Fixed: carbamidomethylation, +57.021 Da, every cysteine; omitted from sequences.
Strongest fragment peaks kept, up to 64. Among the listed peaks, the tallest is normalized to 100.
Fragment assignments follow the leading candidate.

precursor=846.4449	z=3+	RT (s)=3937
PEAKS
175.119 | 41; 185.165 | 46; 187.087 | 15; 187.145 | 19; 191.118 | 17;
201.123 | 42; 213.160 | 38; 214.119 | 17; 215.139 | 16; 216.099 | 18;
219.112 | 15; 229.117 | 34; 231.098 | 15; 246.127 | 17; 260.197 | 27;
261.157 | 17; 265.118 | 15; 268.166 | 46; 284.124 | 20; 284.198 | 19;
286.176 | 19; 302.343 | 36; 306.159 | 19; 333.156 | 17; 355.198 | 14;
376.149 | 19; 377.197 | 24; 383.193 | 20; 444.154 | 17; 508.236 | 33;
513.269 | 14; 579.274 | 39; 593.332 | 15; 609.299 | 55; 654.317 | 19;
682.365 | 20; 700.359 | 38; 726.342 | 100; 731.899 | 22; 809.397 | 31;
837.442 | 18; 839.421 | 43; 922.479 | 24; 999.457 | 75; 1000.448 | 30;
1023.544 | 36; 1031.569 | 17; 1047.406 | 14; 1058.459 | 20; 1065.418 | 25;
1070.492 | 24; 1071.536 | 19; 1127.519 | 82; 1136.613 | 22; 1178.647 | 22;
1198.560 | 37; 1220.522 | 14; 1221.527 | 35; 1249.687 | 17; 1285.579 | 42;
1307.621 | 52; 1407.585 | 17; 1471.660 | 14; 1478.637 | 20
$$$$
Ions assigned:
- y5, 593.332
- y7 +TD, 809.397
- y8 +L, 922.479
- y9 +T, 1023.544
- y10 +L, 1136.613
- y11 +I, 1249.687
- b2 +FA, 219.112
- b3 +N, 333.156
- a2, 191.118
Possible identities:
* FANLTNNSAVNAAILTLTDEGLFK (highly likely)
Elemental formula: C113H181N29O37
Calculated mass: 2536.3173 Da
Backbone bonds with an ion: 8 of 23
Neutral mass: 2536.313 Da
Stretches of unproven order: F1-A2, L4-A13, T18-D19, E20-K24

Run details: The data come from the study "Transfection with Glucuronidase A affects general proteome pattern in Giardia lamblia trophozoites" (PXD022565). Source organism: Giardia duodenalis assemblage B. Cleavage enzyme: trypsin. Recorded with HCD fragmentation (instrument: Q Exactive HF).